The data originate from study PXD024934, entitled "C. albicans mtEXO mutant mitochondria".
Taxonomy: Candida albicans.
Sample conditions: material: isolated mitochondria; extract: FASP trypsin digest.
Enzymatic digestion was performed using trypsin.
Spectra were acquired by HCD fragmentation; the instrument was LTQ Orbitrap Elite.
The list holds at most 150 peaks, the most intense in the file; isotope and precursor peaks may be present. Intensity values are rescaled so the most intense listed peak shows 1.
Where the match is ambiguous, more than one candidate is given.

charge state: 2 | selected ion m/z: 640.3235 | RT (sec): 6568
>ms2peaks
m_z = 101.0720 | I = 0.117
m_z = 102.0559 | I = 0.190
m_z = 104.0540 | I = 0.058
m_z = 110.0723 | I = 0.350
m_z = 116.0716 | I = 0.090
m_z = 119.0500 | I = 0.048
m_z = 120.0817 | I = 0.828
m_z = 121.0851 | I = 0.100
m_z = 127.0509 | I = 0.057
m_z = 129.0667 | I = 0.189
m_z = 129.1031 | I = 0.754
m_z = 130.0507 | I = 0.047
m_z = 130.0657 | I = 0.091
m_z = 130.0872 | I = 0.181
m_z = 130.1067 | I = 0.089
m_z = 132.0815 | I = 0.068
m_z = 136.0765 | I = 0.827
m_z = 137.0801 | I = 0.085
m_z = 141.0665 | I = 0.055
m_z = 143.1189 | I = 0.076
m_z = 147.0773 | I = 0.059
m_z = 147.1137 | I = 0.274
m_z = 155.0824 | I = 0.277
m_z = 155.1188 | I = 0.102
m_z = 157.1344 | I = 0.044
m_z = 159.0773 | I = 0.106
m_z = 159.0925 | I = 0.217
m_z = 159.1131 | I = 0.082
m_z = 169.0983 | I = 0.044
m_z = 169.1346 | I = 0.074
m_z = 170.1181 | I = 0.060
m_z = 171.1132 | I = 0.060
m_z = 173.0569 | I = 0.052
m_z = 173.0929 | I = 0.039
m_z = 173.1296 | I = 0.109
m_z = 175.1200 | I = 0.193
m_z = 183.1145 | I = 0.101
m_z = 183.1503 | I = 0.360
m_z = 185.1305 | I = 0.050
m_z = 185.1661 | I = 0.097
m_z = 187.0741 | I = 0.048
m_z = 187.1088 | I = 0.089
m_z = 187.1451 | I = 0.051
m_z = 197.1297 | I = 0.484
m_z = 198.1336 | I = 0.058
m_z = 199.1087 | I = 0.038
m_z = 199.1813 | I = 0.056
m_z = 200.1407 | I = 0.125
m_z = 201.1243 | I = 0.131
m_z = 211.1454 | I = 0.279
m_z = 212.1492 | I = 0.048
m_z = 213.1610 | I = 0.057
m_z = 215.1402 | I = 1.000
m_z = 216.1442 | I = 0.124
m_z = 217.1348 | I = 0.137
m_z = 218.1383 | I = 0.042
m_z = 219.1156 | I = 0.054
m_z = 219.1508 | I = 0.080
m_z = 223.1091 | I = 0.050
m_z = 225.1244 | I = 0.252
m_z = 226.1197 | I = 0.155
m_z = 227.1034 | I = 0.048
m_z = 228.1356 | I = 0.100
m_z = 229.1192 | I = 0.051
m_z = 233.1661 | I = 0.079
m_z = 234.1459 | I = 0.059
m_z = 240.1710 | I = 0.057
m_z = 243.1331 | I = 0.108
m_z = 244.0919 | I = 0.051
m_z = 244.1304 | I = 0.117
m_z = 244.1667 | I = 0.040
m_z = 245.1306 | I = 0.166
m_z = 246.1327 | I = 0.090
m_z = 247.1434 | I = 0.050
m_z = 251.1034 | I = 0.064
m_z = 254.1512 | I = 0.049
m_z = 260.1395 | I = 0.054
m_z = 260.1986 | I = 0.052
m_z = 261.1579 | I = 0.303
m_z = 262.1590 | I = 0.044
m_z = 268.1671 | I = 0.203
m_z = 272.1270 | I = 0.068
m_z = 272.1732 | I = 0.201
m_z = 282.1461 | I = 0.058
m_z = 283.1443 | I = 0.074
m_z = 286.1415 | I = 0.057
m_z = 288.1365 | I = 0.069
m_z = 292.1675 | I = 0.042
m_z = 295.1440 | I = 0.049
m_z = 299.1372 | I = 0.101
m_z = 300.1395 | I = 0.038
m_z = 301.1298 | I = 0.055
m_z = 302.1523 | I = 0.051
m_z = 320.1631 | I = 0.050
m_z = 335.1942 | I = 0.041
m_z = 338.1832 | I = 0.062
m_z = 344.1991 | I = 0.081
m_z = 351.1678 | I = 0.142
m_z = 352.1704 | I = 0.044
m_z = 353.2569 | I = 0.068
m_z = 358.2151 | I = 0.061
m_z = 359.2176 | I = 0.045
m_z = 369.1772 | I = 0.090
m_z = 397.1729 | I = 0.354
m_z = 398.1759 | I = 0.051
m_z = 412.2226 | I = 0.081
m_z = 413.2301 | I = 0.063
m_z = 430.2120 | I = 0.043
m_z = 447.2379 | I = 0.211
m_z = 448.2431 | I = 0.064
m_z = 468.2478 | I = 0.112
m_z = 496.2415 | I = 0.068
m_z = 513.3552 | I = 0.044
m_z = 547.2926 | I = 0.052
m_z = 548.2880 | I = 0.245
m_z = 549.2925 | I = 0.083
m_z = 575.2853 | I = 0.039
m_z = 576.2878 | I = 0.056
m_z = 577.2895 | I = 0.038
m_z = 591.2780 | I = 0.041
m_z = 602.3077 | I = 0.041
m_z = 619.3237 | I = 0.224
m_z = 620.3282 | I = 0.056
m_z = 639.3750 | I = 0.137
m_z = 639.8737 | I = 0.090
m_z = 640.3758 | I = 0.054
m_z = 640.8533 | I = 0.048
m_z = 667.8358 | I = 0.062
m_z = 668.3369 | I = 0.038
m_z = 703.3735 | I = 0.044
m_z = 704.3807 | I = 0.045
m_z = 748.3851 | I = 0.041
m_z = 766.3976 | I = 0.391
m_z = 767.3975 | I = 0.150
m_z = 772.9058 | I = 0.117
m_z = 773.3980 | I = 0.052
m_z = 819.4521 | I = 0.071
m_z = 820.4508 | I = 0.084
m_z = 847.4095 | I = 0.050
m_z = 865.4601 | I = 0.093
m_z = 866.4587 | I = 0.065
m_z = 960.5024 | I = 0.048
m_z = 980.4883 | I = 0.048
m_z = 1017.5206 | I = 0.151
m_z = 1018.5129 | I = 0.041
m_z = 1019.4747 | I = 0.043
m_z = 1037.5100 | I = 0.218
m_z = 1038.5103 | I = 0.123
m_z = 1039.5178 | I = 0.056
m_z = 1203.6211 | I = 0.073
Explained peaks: 102.06 (a1), 120.08 (immonium F), 121.09 (immonium F isotope), 129.10 (y1-H2O), 130.09 (y1-NH3), 147.11 (y1), 159.09 (immonium W), 215.14 (a2), 216.14 (a2 isotope), 225.12 (b2-H2O), 243.13 (b2), 244.13 (y2-NH3), 261.16 (y2), 262.16 (y2 isotope), 272.13 (int(GDV)), 282.15 (b3-H2O), 286.14 (int(IGD)), 302.15 (int(FAT-H2O)), 320.16 (int(FAT)), 397.17 (b4-H2O), 398.18 (b4-H2O isotope), 430.21 (y3-NH3), 447.24 (y3), 448.24 (y3 isotope), 496.24 (b5-H2O), 548.29 (y4), 549.29 (y4 isotope), 619.32 (y5), 620.33 (y5 isotope), 748.39 (y6-H2O), 766.40 (y6), 767.40 (y6 isotope), 865.46 (y7), 866.46 (y7 isotope), 980.49 (y8), 1037.51 (y9), 1038.51 (y9 isotope), 1039.52 (y9 2nd isotope)
Putative peptide: EIGDVFATWNK
Certainty: 0.99
Alternative assignments: none close
Modified residues: none
Chemical formula: C59H86N14O18
Theoretical neutral mass: 1278.6245 Da
Precursor mass error: +6.2 ppm
Matched intensity: 41%
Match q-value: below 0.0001
Observed mass: 1278.632 Da
Order not fixed by the main ion series: E1-I2